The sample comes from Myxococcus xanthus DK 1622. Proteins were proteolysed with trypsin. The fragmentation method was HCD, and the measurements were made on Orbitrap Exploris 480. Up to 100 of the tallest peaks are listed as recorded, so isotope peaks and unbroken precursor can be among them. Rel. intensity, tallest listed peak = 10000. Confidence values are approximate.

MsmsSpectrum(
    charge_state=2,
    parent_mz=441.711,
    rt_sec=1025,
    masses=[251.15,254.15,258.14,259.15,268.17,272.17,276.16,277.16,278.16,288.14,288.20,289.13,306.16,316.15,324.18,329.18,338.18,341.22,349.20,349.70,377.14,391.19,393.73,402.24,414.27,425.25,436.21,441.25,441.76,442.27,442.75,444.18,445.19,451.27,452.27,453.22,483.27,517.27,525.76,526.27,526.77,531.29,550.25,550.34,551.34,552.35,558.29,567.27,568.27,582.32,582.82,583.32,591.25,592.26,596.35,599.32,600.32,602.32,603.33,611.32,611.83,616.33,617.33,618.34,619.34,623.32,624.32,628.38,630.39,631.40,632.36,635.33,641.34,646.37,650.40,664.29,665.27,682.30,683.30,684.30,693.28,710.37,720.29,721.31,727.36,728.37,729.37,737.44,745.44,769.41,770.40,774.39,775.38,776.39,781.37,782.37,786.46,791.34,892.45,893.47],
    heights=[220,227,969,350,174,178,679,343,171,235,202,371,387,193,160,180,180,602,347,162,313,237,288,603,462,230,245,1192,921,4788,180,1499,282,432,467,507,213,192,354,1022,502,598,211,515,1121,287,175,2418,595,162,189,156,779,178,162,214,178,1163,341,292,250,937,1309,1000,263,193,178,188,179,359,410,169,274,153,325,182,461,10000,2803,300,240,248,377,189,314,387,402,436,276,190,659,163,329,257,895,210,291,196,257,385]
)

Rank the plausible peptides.
TVDNFMR
Assignment confidence: 99%

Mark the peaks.
y2+ at 306.16, y3+ at 453.22, y4+ at 567.27, y5+ at 682.30, y6+ at 781.37, y6++ at 391.19, b3+ at 316.15, y2-NH3+ at 289.13, y3-NH3+ at 436.21, y4-NH3+ at 550.25, y5-H2O+ at 664.29, y5-NH3+ at 665.27, y4+ isotope at 568.27, y5+ isotope at 683.30, y5+ 2nd isotope at 684.30, y6+ isotope at 782.37
Likely also present: RGDDFEAELNR, charge 3, m/z 441.21; its peaks: y3+ at 402.24, b4+ at 444.18, y4+ at 531.29, b5+ at 591.25, y5+ at 602.32, b6+ at 720.29